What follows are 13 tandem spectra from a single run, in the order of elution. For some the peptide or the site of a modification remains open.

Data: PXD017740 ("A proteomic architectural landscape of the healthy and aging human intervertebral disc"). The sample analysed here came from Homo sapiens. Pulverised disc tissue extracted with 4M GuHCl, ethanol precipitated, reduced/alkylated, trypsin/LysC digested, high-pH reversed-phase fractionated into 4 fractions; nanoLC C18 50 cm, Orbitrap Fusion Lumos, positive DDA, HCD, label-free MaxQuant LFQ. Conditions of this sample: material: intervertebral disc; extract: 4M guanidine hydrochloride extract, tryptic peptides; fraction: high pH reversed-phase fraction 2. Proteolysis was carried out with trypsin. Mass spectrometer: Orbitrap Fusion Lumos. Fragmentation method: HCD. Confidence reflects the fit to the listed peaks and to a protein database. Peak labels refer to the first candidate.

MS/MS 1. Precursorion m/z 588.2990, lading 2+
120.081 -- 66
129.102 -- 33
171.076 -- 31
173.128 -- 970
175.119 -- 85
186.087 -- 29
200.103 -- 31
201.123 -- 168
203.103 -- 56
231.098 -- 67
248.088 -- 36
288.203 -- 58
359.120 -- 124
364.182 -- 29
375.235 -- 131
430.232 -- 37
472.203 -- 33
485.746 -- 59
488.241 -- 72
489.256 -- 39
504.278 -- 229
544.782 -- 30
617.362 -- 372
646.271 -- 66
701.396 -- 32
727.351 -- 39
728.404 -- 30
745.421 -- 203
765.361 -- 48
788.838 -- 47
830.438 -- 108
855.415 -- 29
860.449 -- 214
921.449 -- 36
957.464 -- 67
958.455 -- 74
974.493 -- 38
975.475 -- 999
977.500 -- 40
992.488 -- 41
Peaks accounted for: 175.119 y1, 288.203 y2, 375.235 y3, 504.278 y4, 617.362 y5, 745.421 y6, 860.449 y7, 975.475 y8, 488.241 y8++, 544.782 y9++, 201.123 b2, 957.464 y8-H2O, 958.455 y8-NH3, 173.128 a2, 359.120 int(N[Deamidated]N[Deamidated]Q), 472.203 int(LN[Deamidated]N[Deamidated]Q)
Proposed sequence: SLN[Deamidated]N[Deamidated]QIESIR (99%)
PTMs: deamidation on N3 and deamidation on N4
Elemental formula: C48H82N14O20
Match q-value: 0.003
Protein match: Collagen alpha-1(II) chain (COL2A1, P02458)

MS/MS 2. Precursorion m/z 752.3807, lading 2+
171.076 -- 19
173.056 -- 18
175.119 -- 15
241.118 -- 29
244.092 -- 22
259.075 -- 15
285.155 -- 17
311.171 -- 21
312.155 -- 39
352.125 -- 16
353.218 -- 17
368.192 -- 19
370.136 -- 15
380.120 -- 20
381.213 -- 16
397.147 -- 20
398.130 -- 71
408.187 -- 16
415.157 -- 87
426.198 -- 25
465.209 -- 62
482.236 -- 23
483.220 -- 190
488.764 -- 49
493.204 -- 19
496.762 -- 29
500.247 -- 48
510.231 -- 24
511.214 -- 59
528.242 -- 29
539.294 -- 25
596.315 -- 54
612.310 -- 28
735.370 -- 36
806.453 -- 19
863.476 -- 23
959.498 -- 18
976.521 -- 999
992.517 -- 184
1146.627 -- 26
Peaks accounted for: no ion series assigned
Proposed sequence: not identified

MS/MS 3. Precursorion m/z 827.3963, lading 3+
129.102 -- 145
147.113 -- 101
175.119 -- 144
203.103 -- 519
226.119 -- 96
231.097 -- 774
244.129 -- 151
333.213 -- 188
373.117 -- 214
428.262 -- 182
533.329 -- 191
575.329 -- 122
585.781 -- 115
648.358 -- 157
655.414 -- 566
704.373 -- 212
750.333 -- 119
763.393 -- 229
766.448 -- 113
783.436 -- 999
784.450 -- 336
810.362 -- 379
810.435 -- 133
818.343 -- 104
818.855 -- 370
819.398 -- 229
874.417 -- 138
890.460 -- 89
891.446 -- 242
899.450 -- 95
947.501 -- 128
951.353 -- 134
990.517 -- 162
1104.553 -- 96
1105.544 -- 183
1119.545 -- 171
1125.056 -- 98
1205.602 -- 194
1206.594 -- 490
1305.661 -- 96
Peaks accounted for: 147.113 y1, 333.213 y3, 533.329 y5, 648.358 y6, 763.393 y7, 891.446 y8, 990.517 y9, 1105.544 y10, 1206.594 y11, 1305.661 y12, 1125.056 y20++, 231.097 b2, 899.450 b8, 129.102 y1-H2O, 874.417 y8-NH3, 203.103 a2
Proposed sequence: TEIDKPSQM[Oxidation]QVTDVQDN[Deamidated]SISVK picked at isotope +1 (80%); or TEIDKPSQM[Oxidation]Q[Deamidated]VTDVQDN[Deamidated]SISVK (5%)
Protein match: Fibronectin (FN1, P02751)

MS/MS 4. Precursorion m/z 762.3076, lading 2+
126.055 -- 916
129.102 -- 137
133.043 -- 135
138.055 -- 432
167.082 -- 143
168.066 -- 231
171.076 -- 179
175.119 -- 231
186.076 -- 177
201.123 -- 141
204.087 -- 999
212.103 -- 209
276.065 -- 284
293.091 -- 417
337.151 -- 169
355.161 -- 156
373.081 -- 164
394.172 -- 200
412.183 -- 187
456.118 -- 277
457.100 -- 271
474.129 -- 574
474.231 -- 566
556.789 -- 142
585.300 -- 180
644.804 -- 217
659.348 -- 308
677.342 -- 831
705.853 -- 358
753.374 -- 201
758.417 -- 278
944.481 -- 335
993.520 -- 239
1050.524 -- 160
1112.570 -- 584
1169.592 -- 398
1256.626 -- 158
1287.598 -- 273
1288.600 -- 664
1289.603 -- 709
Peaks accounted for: 293.091 y2, 276.065 b2, 133.043 Imm-C(cam)
Proposed sequence: DC[Carbamidomethyl]VGDVTENQIC[Carbamidomethyl]N (35%)

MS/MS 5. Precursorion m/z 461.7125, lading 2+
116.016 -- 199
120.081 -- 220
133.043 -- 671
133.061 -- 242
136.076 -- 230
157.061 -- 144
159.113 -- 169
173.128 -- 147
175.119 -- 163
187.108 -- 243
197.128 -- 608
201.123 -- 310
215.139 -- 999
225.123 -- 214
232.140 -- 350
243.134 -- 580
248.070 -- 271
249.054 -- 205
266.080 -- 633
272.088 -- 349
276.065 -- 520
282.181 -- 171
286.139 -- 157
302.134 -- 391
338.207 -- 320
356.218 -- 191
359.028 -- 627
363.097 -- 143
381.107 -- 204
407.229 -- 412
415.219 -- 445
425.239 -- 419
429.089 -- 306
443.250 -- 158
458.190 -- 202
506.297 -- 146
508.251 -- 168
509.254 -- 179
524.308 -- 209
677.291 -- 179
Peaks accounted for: 266.080 y2, 381.107 y3, 243.134 b2, 356.218 b3, 443.250 b4, 248.070 y2-H2O, 363.097 y3-H2O, 225.123 b2-H2O, 338.207 b3-H2O, 425.239 b4-H2O, 524.308 b5-H2O, 215.139 a2, 302.134 int(SVD), 415.219 int(LSVD), 133.043 Imm-C(cam)
Proposed sequence: EILSVDC[Carbamidomethyl]S (99%)
PTMs: carbamidomethylation on C7
Elemental formula: C37H63N9O16S
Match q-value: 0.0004
Protein match: Clusterin (CLU, P10909)
Specificity: one end was not made by the enzyme

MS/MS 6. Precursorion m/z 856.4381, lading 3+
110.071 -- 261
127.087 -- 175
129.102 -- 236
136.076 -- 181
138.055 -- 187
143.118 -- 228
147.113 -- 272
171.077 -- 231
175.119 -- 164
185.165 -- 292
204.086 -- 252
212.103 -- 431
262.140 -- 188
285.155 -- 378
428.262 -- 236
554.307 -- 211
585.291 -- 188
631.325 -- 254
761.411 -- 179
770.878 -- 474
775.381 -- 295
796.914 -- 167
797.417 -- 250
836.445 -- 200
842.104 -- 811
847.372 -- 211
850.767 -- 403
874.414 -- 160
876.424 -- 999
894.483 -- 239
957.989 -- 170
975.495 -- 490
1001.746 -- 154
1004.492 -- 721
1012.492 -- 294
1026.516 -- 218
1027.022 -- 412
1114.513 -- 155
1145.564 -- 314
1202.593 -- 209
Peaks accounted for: 147.113 y1, 631.325 y6, 775.381 y8, 876.424 y9, 975.495 y10, 585.291 y12++, 957.989 y19++, 1026.516 y20++, 796.914 b15++, 129.102 y1-H2O, 1145.564 b23-H2O++, 1202.593 b24-NH3++, 850.767 parent-NH3+++, 110.071 Imm-H, 797.417 b15++ iso1, 1027.022 y20++ iso1
Proposed sequence: SK[Carbamyl]GTVHFAVVITDGHVTGSPC[Carbamidomethyl]GGIK (35%)

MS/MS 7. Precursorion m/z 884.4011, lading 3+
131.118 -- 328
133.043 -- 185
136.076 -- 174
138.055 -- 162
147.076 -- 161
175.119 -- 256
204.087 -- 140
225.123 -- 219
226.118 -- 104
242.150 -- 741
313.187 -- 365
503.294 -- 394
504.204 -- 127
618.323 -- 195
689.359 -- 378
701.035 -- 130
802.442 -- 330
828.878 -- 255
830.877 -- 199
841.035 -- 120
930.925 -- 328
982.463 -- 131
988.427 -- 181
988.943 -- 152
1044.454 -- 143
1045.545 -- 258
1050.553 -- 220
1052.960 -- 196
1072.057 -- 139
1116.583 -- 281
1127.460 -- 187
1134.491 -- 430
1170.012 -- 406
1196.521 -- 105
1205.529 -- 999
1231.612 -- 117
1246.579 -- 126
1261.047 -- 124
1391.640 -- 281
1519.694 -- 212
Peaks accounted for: 175.119 y1, 503.294 y4, 618.323 y5, 689.359 y6, 802.442 y7, 1045.545 y9, 1116.583 y10, 1231.612 y11, 1391.640 y12, 1519.694 y13, 828.878 y14++, 930.925 y16++, 1052.960 y18++, 1134.491 y19++, 1170.012 y20++, 1205.529 y21++, 242.150 b2, 313.187 b3, 1044.454 y18-NH3++, 1196.521 y21-H2O++, 1261.047 y22-NH3++, 225.123 b2-NH3, 133.043 Imm-C(cam), 136.076 Imm-Y
Proposed sequence: LQAAYEDGFHQC[Carbamidomethyl]DAGWLADQTVR (99%)
PTMs: carbamidomethylation on C12
Elemental formula: C115H167N33O38S
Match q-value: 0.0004
Protein match: Aggrecan core protein (ACAN, P16112)
Specificity: one end was not made by the enzyme

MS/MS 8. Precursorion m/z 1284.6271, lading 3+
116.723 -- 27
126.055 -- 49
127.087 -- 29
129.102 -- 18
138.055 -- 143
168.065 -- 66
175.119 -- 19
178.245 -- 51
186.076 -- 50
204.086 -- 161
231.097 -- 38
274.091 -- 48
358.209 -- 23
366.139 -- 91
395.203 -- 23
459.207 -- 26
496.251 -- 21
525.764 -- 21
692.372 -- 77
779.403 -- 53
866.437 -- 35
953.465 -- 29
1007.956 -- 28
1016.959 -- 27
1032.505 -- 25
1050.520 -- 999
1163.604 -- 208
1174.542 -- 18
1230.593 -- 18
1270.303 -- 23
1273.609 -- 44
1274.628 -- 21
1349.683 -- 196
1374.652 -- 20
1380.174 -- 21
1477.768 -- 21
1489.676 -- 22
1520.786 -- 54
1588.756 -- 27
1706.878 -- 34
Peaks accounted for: 175.119 y1, 395.203 y3, 496.251 y4, 692.372 y6, 779.403 y7, 866.437 y8, 953.465 y9, 1050.520 y10, 525.764 y10++, 1163.604 y11, 1349.683 y12, 1520.786 y13, 1706.878 y15, 231.097 b2, 459.207 b4, 1174.542 b10, 1273.609 b11, 1374.652 b12, 1489.676 b13, 1588.756 b14, 1016.959 b18++, 1032.505 y10-H2O, 1007.956 b18-H2O++, 358.209 int(SVK[Carbamyl])
Proposed sequence: TEIDKPSQM[Oxidation]QVTDVQDNSISVK[Carbamyl]WLPSSSPVTGYR (65%); or TEIDKP[Oxidation]SQMQVTDVQDNSISVK[Carbamyl]WLPSSSPVTGYR (25%)
Protein match: Fibronectin (FN1, P02751)

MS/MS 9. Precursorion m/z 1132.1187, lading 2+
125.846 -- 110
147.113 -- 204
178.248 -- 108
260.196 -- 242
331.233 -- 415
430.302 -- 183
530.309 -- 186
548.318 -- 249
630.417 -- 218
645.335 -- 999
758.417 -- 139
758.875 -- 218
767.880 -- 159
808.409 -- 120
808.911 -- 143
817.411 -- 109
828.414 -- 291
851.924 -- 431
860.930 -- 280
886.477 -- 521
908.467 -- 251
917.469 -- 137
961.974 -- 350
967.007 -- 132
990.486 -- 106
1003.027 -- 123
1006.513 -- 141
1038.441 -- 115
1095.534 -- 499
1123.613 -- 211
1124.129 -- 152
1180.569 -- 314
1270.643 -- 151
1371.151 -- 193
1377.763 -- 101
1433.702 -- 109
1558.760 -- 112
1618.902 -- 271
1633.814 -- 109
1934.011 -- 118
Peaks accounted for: 147.113 y1, 260.196 y2, 331.233 y3, 430.302 y4, 630.417 y6, 1377.763 y13, 1618.902 y15, 530.309 b4, 645.335 b5, 758.417 b6, 886.477 b7, 1270.643 b11, 1433.702 b12, 767.880 b13++, 1633.814 b14, 817.411 b14++, 860.930 b15++, 917.469 b16++, 967.007 b17++, 758.875 b13-H2O++, 808.409 b14-H2O++, 851.924 b15-H2O++, 908.467 b16-H2O++, 1123.613 parent-NH3++, 808.911 b14-H2O++ iso1
Proposed sequence: YPLRN[Deamidated]LQPASEYTVSLVAIK (98%)
PTMs: deamidation on N5
Elemental formula: C104H167N25O31
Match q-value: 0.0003
Protein match: Fibronectin (FN1, P02751)

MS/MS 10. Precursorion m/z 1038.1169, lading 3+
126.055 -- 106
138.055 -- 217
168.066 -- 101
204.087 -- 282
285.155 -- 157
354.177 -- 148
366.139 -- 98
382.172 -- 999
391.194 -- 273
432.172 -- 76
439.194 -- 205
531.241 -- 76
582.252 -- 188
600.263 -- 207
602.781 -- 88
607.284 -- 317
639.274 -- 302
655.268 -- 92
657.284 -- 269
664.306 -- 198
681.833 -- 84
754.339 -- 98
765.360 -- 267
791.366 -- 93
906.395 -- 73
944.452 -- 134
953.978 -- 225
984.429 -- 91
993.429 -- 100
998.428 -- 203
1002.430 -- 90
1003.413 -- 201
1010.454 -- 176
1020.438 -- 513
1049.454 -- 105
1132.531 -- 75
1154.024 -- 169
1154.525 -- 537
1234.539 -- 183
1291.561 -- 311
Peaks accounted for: 391.194 y3, 791.366 y6, 906.395 y7, 602.781 y10++, 765.360 y13++, 984.429 y16++, 1154.024 y19++, 1291.561 y21++, 432.172 b4, 531.241 b5, 998.428 b9-H2O
Proposed sequence: TN[Deamidated]TNVN[Deamidated]C[Carbamidomethyl]PIEC[Carbamidomethyl]FMPLDVQADREDSRE (35%); or TN[Deamidated]TNVNC[Carbamidomethyl]PIEC[Carbamidomethyl]FMPLDVQADREDSRE picked at isotope +1 (30%); or TNTN[Deamidated]VN[Deamidated]C[Carbamidomethyl]PIEC[Carbamidomethyl]FMPLDVQADREDSRE (20%)
Protein match: Fibronectin (FN1, P02751)

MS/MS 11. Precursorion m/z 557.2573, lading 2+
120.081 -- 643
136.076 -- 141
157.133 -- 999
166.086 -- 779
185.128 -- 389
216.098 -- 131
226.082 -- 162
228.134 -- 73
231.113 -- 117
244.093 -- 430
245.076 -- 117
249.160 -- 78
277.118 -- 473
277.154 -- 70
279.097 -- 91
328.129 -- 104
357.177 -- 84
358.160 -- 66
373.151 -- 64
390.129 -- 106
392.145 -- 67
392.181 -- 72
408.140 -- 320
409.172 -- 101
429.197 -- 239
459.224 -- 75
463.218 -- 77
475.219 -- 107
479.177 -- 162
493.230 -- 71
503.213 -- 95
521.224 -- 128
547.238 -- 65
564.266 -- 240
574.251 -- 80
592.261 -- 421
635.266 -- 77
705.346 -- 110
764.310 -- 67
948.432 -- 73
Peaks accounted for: 166.086 y1, 409.172 y3, 185.128 b2, 429.197 b4, 592.261 b5, 705.346 b6, 948.432 b8, 277.118 y2-H2O, 392.145 y3-NH3, 574.251 b5-H2O, 157.133 a2, 564.266 a5, 216.098 int(NE-CO), 226.082 int(NE-H2O), 228.134 int(IN), 244.093 int(NE), 245.076 int(ED), 249.160 int(YI-CO), 277.154 int(YI), 279.097 int(DY), 357.177 int(INE), 358.160 int(IED), 390.129 int(EDY-H2O), 392.181 int(DYI), 408.140 int(EDY), 521.224 int(IEDY), 120.081 Imm-F, 136.076 Imm-Y
Proposed sequence: AIEDYINEF (99%)
PTMs: none
Elemental formula: C51H72N10O18
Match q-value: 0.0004
Protein match: Complement component C9 (C9, P02748)
Specificity: one end was not made by the enzyme

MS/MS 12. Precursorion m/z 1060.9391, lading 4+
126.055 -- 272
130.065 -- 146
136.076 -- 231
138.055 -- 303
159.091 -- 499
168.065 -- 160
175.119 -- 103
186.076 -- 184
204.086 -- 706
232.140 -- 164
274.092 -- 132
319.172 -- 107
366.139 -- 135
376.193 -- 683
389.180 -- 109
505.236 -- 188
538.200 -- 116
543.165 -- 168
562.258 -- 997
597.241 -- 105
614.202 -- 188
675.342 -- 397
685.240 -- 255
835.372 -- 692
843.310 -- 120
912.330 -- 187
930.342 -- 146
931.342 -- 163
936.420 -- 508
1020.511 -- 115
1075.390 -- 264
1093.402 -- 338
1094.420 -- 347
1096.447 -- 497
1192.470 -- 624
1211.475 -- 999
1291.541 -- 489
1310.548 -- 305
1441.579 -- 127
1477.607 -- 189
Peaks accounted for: 175.119 y1, 232.140 y2, 319.172 y3, 376.193 y4, 505.236 y5, 562.258 y6, 675.342 y7, 835.372 y8, 936.420 y9, 1096.447 y10, 1211.475 y11, 1310.548 y12, 1441.579 y13, 543.165 b4, 614.202 b5, 685.240 b6, 843.310 b8, 930.342 b9, 1093.402 b10, 1192.470 b11, 1291.541 b12, 1477.607 b14, 597.241 y11-H2O++, 912.330 b9-H2O, 1075.390 b10-H2O, 538.200 b10-H2O++, 389.180 int(PYQ), 136.076 Imm-Y, 159.091 Imm-W, 931.342 b9 iso1
Proposed sequence: C[Pyro-carbamidomethyl]FDHAAGTSYVVGETWEKPYQGWM[Oxidation]MVDC[Carbamidomethyl]TC[Carbamidomethyl]LGEGSGR (40%); or C[Pyro-carbamidomethyl]FDHAAGTSYVVGETWEKP[Oxidation]YQGWMMVDC[Carbamidomethyl]TC[Carbamidomethyl]LGEGSGR (15%); or C[Pyro-carbamidomethyl]FDHAAGTSYVVGETWEKPYQGW[Oxidation]MMVDC[Carbamidomethyl]TC[Carbamidomethyl]LGEGSGR (5%); or C[Pyro-carbamidomethyl]FDHAAGTSYVVGETW[Oxidation]EKPYQGWMMVDC[Carbamidomethyl]TC[Carbamidomethyl]LGEGSGR (5%)

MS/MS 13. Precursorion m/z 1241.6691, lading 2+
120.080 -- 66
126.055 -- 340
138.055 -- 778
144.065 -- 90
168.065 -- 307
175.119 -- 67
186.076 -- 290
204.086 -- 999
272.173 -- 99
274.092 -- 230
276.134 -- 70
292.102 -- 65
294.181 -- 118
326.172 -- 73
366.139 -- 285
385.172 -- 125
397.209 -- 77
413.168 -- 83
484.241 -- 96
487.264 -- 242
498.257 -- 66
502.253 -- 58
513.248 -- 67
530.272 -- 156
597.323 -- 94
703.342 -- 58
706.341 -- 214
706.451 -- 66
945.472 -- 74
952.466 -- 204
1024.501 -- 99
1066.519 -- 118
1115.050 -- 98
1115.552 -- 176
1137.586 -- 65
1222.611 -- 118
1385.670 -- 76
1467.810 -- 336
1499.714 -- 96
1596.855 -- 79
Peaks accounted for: 706.451 y6, 1467.810 y13, 1596.855 y14, 502.253 b5, 484.241 b5-H2O, 597.323 b6-H2O
Proposed sequence: VTEATITGLEPGTEYTIYVIALK (60%)